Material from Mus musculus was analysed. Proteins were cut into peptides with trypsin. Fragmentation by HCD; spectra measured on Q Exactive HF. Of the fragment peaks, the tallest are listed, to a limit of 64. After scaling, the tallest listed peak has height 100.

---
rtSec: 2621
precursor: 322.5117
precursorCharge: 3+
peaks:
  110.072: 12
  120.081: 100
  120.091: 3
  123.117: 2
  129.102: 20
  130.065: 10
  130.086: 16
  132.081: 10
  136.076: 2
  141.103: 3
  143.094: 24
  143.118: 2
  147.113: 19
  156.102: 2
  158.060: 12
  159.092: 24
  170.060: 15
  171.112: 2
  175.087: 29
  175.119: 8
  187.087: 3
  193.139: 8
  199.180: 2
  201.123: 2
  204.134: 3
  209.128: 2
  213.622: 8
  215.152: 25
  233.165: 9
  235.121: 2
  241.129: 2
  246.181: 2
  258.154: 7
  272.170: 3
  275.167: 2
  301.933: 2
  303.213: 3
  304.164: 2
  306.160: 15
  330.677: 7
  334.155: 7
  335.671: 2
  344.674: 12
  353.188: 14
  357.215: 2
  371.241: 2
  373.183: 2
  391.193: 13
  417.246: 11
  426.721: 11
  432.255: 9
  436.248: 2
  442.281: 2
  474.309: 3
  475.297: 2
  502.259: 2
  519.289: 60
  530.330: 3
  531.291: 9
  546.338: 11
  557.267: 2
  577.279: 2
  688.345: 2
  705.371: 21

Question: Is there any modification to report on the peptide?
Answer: The answer is no.

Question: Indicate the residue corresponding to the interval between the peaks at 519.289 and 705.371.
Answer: With a residue mass of 186.079, tryptophan (W) matches the gap of 186.082.

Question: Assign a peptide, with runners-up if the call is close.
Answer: LFWSERK (0.99)

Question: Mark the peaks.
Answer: 147.113: y1; 303.213: y2; 432.255: y3; 519.289: y4; 705.371: y5; 353.188: y5²⁺; 426.721: y6²⁺; 129.102: y1-H2O; 130.086: y1-NH3; 502.259: y4-NH3; 688.345: y5-NH3; 344.674: y5-NH3²⁺; 233.165: a2; 306.160: int. FW-CO; 334.155: int. FW; 373.183: int. SER; 120.081: Imm-F; 159.092: Imm-W

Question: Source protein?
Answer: Pre-mRNA-processing factor 6 (Prpf6, Q91YR7), residues 850 to 856.

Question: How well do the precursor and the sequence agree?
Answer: m/z (calc) = 322.5116; error = +0.2 ppm.